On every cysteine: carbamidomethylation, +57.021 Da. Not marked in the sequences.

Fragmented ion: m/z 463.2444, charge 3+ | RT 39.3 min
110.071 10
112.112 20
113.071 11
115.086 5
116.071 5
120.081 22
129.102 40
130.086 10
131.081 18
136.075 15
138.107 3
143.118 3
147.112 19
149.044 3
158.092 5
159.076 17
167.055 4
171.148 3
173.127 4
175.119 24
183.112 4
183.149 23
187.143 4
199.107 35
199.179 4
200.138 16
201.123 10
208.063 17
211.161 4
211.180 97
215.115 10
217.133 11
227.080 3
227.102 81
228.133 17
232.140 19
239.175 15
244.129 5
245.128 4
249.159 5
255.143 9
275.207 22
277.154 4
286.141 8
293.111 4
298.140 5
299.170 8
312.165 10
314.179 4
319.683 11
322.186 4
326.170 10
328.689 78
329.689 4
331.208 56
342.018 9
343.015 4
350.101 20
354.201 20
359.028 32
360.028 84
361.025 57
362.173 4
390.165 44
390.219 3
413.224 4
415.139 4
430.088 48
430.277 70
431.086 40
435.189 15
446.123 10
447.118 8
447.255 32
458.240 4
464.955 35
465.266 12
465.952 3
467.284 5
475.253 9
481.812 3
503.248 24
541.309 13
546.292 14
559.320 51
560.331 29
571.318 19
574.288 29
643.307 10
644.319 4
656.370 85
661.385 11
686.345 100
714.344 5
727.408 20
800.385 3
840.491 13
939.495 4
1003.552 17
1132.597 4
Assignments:
- 656.37: y6
- 328.69: y6++
- 430.28: y4
- 331.21: y3
- 559.32: y5
- 390.17: int. PEY
- 574.29: int. PEYLA
- 175.12: y1
- 503.25: int. PEYL
- 727.41: y7
- 232.14: y2
- 131.08: a2
- 1003.55: y9
- 228.13: a3
- 159.08: b2
- 136.08: immonium Y
- 541.31: y5-H2O
- 840.49: y8
- 319.68: y6-H2O++
- 215.12: y2-NH3
- 326.17: int. PEV
- 643.31: b6-H2O
- 298.14: int. APE
- 714.34: b7-H2O
- 158.09: y1-NH3
- 314.18: y3-NH3
- 1132.60: y10
Putative peptide: GTPEYLAPEVVGR
Probability correct: 99%
Close rivals: none
PTMs: none | Molecular formula: C62H98N16O20 | Intensity explained: 36% | Protein's organism: Homo sapiens | Precursor neutral mass: 1386.711 Da

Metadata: The sample was sourced from Homo sapiens. The fragmentation method was HCD.